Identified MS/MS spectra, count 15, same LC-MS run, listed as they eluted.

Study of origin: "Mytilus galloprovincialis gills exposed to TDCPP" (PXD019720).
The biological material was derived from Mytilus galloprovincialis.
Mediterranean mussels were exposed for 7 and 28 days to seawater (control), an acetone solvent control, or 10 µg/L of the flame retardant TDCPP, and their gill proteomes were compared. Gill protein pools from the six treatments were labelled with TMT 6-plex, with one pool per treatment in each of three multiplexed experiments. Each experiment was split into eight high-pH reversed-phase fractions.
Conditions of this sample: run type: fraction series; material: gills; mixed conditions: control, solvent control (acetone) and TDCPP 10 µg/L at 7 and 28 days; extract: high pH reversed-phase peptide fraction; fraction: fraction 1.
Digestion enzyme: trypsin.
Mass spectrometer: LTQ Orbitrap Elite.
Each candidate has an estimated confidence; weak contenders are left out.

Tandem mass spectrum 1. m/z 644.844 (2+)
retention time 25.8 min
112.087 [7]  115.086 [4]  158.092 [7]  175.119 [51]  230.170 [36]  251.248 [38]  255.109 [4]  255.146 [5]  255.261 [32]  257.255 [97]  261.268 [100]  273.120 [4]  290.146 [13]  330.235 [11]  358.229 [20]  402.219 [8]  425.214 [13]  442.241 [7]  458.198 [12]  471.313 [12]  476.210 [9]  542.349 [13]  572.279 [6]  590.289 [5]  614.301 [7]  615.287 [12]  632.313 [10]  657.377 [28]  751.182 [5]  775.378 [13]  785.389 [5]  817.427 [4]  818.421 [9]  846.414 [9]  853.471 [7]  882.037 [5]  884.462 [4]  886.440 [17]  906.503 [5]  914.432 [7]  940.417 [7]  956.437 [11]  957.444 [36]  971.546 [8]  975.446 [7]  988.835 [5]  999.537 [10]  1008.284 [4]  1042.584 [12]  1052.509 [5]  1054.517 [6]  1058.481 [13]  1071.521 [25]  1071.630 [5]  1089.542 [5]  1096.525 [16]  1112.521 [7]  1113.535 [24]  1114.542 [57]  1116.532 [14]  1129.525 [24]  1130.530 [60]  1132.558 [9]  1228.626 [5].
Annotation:
y1 +R 175.119
y2 +D 290.146
y4 +GE 476.210
y5 +R 632.313
b1 +(+229.16)-Q 358.229
b2 +L 471.313
b3 +A 542.349
b4 +D 657.377
b7 +RGE 999.537
y1-17 158.092
y2-17 273.120
y4-18 458.198
y5-18 614.301
y5-17 615.287
y8-17 914.432
b6-17 853.471
a1 330.235
a7 971.546
immonium R-17 112.087
tag ion 230.170
Best match: (+229.16)-QLADRGEDR
Reliability: 99%
Chemical formula: C49[13C]4H90N17[15N]O19
Precursor neutral mass: 1287.673 Da

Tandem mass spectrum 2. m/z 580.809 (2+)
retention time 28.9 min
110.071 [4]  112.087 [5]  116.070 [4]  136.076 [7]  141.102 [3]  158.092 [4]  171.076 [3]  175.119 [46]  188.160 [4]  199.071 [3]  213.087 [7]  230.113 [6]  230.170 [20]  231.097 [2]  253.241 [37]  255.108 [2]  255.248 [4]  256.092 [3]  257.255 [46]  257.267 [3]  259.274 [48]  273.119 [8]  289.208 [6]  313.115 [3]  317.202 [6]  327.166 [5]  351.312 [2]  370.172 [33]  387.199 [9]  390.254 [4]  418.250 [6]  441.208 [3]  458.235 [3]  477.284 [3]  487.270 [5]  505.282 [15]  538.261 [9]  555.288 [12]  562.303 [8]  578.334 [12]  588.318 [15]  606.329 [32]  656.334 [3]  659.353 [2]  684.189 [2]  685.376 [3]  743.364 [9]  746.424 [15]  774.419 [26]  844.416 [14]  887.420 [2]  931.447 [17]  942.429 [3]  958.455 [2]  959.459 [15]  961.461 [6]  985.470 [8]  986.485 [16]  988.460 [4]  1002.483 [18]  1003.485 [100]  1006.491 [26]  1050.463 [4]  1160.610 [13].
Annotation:
y1 +R 175.119
y3 +PD 387.199
y4 +A 458.235
y5 +P 555.288
y6 +T 656.334
y7 +S 743.364
y8 +T 844.416
b1 +(+229.16)-S 317.202
b2 +T 418.250
b3 +S 505.282
b4 +T 606.329
b6 +PA 774.419
y1-17 158.092
y2-17 273.119
y3-17 370.172
y4-17 441.208
y5-17 538.261
b3-18 487.270
b4-18 588.318
b5-18 685.376
a1 289.208
a2 390.254
a3 477.284
a4 578.334
a6 746.424
parent 1160.610
immonium R-17 112.087
tag ion 230.170
Best match: (+229.16)-STSTPAPDR
Reliability: 99%
Chemical formula: C45[13C]4H82N13[15N]O18
Source protein: Uncharacterized protein (MGAL_10B072946, A0A8B6GGX9)
Precursor neutral mass: 1159.603 Da

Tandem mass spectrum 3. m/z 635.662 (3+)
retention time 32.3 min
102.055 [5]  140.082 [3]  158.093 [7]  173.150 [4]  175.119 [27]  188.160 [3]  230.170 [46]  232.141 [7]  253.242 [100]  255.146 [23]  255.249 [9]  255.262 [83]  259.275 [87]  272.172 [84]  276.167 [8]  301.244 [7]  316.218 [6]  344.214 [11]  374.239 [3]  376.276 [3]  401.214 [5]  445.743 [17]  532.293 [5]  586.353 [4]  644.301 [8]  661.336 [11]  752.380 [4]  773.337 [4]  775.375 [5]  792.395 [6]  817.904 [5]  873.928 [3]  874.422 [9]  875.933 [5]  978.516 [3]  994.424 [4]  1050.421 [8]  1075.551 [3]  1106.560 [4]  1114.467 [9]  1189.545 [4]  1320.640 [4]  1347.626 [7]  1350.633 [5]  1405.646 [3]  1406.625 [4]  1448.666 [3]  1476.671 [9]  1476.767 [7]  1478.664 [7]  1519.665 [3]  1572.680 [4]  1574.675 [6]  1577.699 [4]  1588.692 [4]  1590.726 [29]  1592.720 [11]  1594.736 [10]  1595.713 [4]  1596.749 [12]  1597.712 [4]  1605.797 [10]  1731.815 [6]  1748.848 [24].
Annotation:
y1 +R 175.119
y2 +P 272.172
y3 +E 401.214
y5 +NE 644.301
y6 +E 773.337
b1 +(+229.16)-N 344.214
b3 +TS 532.293
b4 +E 661.336
b5 +N 775.375
y1-17 158.093
y2-17 255.146
a1 316.218
immonium E 102.055
tag ion 230.170
Best match: (+229.16)-NTSENK(+229.16)ENEEPR
Reliability: 99%
Chemical formula: C72[13C]8H131N21[15N]2O30
Source protein: Methenyltetrahydrofolate synthase domain-containing protein (MGAL_10B085656, A0A8B6HRA5)
Precursor neutral mass: 1903.964 Da

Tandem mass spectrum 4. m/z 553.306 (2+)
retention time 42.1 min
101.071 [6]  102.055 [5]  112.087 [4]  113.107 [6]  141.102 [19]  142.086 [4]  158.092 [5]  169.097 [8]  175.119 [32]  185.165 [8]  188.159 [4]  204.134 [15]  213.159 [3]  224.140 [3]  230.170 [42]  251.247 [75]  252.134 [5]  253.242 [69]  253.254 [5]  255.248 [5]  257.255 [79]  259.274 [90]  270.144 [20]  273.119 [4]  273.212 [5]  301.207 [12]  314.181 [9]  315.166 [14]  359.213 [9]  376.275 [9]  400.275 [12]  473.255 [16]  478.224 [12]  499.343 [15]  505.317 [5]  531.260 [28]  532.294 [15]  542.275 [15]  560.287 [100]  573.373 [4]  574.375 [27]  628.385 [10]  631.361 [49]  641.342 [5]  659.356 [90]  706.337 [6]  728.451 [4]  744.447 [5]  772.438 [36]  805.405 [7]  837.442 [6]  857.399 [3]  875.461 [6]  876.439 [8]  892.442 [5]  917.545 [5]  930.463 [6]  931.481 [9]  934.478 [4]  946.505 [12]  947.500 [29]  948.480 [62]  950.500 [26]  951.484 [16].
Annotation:
y1 +R 175.119
y4 +TSD 478.224
y6 +VE 706.337
y7 +V 805.405
b1 +(+229.16)-A 301.207
b2 +V 400.275
b3 +V 499.343
b4 +E 628.385
y1-17 158.092
y2-17 273.119
a1 273.212
immonium E 102.055
immonium R-17 112.087
tag ion 230.170
Best match: (+229.16)-AVVETSDR
Reliability: 90%
Chemical formula: C43[13C]4H81N12[15N]O17
Source protein: KY-like immunoglobulin-like domain-containing protein (MGAL_10B050710, A0A8B6GEX3)
Precursor neutral mass: 1104.597 Da

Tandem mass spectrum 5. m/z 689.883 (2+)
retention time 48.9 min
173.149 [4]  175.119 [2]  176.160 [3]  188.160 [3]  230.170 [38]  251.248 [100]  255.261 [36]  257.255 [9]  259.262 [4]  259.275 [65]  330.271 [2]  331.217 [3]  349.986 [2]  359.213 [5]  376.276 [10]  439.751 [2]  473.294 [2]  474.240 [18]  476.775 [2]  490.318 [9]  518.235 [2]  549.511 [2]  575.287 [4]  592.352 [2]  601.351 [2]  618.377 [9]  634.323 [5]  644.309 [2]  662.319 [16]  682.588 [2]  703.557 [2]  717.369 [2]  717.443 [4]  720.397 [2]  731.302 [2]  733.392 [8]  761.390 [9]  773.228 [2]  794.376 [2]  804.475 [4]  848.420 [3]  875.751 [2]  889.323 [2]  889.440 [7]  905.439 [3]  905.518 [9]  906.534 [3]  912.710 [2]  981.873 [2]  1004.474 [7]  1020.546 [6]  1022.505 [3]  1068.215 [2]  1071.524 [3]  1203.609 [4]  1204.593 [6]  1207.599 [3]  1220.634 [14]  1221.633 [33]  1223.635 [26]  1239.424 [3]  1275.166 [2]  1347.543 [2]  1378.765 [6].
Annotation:
y1 +K(+229.16) 376.276
y2 +N 490.318
y3 +Q 618.377
y4 +V 717.443
y5 +S 804.475
y6 +T 905.518
y7 +D 1020.546
b1 +(+229.16)-E 359.213
b2 +D 474.240
b3 +T 575.287
b4 +S 662.319
b5 +V 761.390
b6 +Q 889.440
y2-17 473.294
y3-17 601.351
b4-18 644.309
a1 331.217
a4 634.323
a5 733.392
parent 1378.765
tag ion 230.170
Best match: (+229.16)-EDTSVQNK(+229.16)
Reliability: 99%
Chemical formula: C52[13C]8H101N13[15N]2O21
Source protein: Cilia- and flagella-associated protein 97 (MGAL_10B037556, A0A8B6G465)
Precursor neutral mass: 1377.751 Da

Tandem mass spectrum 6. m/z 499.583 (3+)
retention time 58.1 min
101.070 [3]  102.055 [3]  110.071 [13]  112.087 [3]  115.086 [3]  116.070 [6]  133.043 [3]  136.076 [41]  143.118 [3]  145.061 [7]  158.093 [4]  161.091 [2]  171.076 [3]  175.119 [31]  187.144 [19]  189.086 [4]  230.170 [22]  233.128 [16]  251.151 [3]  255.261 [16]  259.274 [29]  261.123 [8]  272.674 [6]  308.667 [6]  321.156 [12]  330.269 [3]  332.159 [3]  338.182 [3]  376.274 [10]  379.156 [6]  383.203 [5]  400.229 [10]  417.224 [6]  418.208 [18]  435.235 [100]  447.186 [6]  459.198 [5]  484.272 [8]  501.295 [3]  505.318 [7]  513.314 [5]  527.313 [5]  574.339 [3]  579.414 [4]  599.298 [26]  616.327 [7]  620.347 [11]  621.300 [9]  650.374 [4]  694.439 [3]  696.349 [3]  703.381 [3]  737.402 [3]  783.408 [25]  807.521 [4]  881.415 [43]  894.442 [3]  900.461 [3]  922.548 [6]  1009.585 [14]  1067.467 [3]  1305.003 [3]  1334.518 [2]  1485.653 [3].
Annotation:
y1 +R 175.119
y2 +Y 338.182
y3 +P 435.235
y5 +AD 621.300
y7 +PY 881.415
b2 +(+229.16)-RD 501.295
b2^2 251.151
b3 +D 616.327
b3^2 308.667
y1-17 158.093
y2-17 321.156
y3-18 417.224
y3-17 418.208
b2-17 484.272
b3-17 599.298
b4-17 696.349
int. PY-28 233.128
int. PY 261.123
int. PYA 332.159
int. DPYA 447.186
immonium R-17 112.087
immonium Y 136.076
tag ion 230.170
Best match: (+229.16)-RDDPYADPYR
Reliability: 99%
Chemical formula: C63[13C]4H98N17[15N]O21
Source protein: RRM domain-containing protein (MGAL_10B020971, A0A8B6BZT7)
Precursor neutral mass: 1495.727 Da

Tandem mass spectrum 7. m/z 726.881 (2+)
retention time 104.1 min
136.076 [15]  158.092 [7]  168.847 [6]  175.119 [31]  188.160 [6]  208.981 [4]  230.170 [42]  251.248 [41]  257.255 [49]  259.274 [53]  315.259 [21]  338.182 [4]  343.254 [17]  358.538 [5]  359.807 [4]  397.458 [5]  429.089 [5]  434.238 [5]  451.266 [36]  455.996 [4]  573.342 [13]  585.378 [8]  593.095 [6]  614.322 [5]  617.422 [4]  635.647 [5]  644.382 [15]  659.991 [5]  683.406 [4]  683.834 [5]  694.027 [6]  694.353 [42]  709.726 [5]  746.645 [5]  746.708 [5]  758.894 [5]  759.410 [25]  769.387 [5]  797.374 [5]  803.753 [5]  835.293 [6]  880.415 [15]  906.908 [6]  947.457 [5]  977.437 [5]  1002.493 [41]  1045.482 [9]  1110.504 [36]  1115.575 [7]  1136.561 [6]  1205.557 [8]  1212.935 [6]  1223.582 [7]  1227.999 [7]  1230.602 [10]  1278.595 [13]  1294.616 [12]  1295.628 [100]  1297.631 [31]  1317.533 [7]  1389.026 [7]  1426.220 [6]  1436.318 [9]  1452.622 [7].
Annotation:
y1 +R 175.119
y2 +Y 338.182
y3 +L 451.266
y5 +QD 694.353
y7 +AD 880.415
y9 +TE 1110.504
b1 +(+229.16)-L 343.254
b3 +TE 573.342
b4 +A 644.382
b5 +D 759.410
b7 +QD 1002.493
b8 +L 1115.575
y1-17 158.092
y3-17 434.238
a1 315.259
immonium Y 136.076
tag ion 230.170
Best match: (+229.16)-LTEADQDLYR
Reliability: 99%
Chemical formula: C60[13C]4H102N15[15N]O22
Source protein: G protein-coupled receptor kinase (MGAL_10B032555, A0A8B6DV23)
Precursor neutral mass: 1451.747 Da

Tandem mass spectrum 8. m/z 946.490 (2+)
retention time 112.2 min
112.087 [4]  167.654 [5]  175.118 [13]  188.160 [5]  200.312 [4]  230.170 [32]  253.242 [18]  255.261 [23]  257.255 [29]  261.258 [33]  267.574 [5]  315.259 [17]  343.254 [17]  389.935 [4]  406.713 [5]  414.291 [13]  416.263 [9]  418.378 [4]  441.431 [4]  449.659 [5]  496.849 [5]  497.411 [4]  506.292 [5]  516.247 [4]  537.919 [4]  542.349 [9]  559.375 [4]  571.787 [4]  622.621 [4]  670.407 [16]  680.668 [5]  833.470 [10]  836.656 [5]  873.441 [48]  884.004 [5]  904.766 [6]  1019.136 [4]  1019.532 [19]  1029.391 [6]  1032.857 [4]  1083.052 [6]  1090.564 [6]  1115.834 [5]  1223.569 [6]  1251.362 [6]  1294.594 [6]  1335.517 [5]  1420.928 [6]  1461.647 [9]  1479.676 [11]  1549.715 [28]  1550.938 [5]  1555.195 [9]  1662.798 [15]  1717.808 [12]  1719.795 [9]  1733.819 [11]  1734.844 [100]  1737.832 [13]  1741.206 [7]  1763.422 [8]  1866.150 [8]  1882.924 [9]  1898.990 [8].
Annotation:
y1 +R 175.118
y3 +IQ 416.263
y7 873.441
y13 1549.715
b1 +(+229.16)-L 343.254
b2 +A 414.291
b3 +Q 542.349
b4 +Q 670.407
b5 +Y 833.470
b7 +AD 1019.532
b8 +A 1090.564
y12-17 1461.647
a1 315.259
immonium R-17 112.087
tag ion 230.170
Best match: (+229.16)-LAQQYADAQEEIQR
Reliability: 99%
Chemical formula: C78[13C]4H131N22[15N]O28
Precursor neutral mass: 1890.965 Da

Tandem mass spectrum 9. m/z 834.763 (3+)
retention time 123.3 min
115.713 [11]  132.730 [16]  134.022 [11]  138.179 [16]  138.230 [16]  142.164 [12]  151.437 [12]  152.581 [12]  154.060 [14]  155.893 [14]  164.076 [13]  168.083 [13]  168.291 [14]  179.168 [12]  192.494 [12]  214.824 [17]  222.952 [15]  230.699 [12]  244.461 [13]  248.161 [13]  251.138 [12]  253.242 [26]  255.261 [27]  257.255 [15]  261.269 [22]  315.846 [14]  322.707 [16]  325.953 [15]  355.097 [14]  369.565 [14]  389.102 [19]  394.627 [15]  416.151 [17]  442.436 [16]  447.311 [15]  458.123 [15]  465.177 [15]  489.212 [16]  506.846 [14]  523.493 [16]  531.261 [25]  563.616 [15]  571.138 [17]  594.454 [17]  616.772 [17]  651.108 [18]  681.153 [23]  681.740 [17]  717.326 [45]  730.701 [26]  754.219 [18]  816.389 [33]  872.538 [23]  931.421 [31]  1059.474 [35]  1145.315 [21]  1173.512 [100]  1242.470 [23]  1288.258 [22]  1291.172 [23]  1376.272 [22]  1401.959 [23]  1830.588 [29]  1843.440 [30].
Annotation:
b3 +(+229.16)-GED 531.261
b5 +GE 717.326
b6 +V 816.389
b7 +D 931.421
b8 +Q 1059.474
b9 +N 1173.512
Best match: (+229.16)-GEDGEVDQNPIALNAADTSK(+229.16)
Reliability: 90%
Chemical formula: C99[13C]8H174N26[15N]2O40
Source protein: non-specific serine/threonine protein kinase (MGAL_10B009719, A0A8B6DTD9)
Precursor neutral mass: 2501.267 Da

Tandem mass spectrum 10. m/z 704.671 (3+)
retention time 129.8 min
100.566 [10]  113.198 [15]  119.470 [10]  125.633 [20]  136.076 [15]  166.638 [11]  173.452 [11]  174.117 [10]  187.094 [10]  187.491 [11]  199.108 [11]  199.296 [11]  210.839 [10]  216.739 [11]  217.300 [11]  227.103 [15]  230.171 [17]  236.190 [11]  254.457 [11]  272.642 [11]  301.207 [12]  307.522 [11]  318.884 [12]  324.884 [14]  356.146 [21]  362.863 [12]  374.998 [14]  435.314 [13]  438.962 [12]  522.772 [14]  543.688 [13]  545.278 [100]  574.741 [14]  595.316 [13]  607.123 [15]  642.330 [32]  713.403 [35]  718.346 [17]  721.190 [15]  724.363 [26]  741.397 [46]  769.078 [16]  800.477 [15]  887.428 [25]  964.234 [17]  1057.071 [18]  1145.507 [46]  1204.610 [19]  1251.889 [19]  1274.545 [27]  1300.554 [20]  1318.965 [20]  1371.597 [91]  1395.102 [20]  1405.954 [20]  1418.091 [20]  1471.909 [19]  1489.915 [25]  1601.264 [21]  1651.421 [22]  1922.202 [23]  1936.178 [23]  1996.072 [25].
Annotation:
y5 595.316
y6 +E 724.363
y7 +Y 887.428
y9 +EE 1145.507
y10 +E 1274.545
y11 +P 1371.597
b1 +(+229.16)-A 301.207
b3 +ED 545.278
b4 +P 642.330
b5 +V 741.397
a5 713.403
int. PEE 356.146
immonium Y 136.076
tag ion 230.171
Best match: (+229.16)-AEDPVPEEEYEFSSVR
Reliability: 99%
Chemical formula: C90[13C]4H139N20[15N]O34
Source protein: PDZ domain-containing protein (MGAL_10B022842, A0A8B6DX56)
Precursor neutral mass: 2110.991 Da

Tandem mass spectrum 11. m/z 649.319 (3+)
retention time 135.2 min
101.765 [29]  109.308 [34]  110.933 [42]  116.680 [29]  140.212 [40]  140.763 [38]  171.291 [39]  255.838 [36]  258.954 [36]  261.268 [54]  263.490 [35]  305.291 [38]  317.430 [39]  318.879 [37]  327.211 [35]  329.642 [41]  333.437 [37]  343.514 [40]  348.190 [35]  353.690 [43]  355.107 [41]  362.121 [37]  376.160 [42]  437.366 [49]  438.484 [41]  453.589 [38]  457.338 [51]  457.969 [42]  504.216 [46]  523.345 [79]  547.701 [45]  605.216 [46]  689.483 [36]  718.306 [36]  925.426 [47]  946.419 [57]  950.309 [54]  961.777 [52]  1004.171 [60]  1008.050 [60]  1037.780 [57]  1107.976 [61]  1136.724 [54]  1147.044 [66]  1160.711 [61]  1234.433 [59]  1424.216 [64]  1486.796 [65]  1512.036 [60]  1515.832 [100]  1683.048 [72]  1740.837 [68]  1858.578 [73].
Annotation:
y2 +FK(+229.16) 523.345
b4 718.306
b6 +ID 946.419
Best match: (+229.16)-DDEEIDANEYFK(+229.16)
Reliability: 90%
Chemical formula: C80[13C]8H130N16[15N]2O31
Precursor neutral mass: 1944.935 Da

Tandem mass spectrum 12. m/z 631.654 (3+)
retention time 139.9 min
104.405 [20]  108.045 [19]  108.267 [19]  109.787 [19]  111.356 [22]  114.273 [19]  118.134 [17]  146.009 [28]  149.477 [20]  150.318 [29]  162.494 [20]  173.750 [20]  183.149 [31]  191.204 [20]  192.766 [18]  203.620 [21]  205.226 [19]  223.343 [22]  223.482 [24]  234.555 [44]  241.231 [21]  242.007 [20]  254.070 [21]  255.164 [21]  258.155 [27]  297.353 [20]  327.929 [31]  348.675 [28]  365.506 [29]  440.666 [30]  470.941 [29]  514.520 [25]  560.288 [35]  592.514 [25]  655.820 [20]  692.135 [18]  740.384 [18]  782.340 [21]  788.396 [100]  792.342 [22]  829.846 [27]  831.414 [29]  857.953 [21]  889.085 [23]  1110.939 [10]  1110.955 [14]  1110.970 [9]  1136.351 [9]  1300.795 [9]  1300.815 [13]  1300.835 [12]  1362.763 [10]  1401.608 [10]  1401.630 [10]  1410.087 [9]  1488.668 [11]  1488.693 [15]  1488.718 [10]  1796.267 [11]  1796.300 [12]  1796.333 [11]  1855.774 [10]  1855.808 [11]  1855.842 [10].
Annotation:
y6 782.340
b3 +(+229.16)-DQS 560.288
b5 +LD 788.396
b11 1488.718
y2-18 258.155
Best match: (+229.16)-DQSLDPLIM(+15.99)ETETR
Reliability: 90%
Chemical formula: C76[13C]4H134N19[15N]O30S
Precursor neutral mass: 1891.940 Da

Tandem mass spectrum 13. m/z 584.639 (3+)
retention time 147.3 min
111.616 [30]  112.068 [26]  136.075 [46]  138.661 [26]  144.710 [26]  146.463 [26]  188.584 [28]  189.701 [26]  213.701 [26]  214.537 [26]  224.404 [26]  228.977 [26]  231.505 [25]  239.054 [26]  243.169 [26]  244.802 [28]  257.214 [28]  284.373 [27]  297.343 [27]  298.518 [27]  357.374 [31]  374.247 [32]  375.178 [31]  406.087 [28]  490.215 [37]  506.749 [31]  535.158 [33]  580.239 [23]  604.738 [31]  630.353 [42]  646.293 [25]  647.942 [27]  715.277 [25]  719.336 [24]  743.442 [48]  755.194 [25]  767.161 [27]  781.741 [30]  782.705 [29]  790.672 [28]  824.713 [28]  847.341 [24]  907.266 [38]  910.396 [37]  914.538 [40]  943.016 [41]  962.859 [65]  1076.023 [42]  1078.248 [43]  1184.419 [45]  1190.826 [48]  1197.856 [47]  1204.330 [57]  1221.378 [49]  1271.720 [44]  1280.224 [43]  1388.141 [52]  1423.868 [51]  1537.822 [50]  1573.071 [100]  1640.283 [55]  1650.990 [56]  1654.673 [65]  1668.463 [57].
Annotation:
y5 630.353
y6 +I 743.442
b4 646.293
b6 +TY 910.396
immonium Y 136.075
Best match: (+229.16)-ADDDTYVIVENLR
Reliability: 90%
Chemical formula: C73[13C]4H123N18[15N]O27
Source protein: Glycoprotein-N-acetylgalactosamine 3-beta-galactosyltransferase 1 (MGAL_10B008185, A0A8B6C8V9)
Precursor neutral mass: 1750.895 Da

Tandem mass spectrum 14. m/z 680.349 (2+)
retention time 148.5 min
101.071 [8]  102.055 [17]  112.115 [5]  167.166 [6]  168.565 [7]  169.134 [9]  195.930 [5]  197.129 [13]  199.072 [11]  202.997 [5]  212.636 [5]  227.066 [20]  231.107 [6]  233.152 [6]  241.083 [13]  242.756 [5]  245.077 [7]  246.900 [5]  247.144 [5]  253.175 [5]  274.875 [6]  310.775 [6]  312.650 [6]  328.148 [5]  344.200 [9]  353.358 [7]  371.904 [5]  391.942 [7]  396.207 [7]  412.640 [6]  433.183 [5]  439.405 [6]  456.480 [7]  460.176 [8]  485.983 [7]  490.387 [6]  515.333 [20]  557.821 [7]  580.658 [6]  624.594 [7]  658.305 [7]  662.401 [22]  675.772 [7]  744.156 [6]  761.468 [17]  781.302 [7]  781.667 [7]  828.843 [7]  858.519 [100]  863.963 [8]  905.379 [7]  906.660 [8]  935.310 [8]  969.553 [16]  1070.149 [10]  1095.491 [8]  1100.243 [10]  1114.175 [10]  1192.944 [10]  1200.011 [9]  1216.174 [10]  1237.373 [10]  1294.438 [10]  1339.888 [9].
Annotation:
y4 515.333
y5 +F 662.401
y6 +V 761.468
y7 +P 858.519
y8-17 969.553
b2-18 241.083
a1 102.055
immonium Q 101.071
Best match: (+42.01)-SEDQPVFVQLR
Reliability: 90%
Chemical formula: C60H94N16O20
Source protein: PDZ domain-containing protein (MGAL_10B078394, A0A8B6H060)
Precursor neutral mass: 1358.683 Da

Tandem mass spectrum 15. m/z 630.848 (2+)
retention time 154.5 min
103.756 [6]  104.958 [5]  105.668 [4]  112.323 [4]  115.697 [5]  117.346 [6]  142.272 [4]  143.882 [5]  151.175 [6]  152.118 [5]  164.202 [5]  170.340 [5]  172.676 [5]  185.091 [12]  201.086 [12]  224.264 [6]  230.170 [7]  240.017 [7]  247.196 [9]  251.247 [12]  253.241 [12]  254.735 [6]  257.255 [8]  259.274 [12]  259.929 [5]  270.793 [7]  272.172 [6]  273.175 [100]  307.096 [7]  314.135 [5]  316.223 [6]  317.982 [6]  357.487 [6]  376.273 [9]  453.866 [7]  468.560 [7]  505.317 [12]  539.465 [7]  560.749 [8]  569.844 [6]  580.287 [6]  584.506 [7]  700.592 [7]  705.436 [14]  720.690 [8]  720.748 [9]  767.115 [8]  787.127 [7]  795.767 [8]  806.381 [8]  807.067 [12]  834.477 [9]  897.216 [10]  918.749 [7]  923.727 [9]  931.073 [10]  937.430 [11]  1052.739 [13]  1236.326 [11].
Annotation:
y1 +K(+229.16) 376.273
y2 +E 505.317
y4 +SL 705.436
y5 +E 834.477
b2 +(+42.01)-AA 185.091
b3 +E 314.135
tag ion 230.170
Best match: (+42.01)-AAELESLEK(+229.16)
Reliability: 90%
Chemical formula: C52[13C]4H94N11[15N]O20
Source protein: Beta-ureidopropionase (MGAL_10B050372, A0A8B6FXF8)
Precursor neutral mass: 1259.681 Da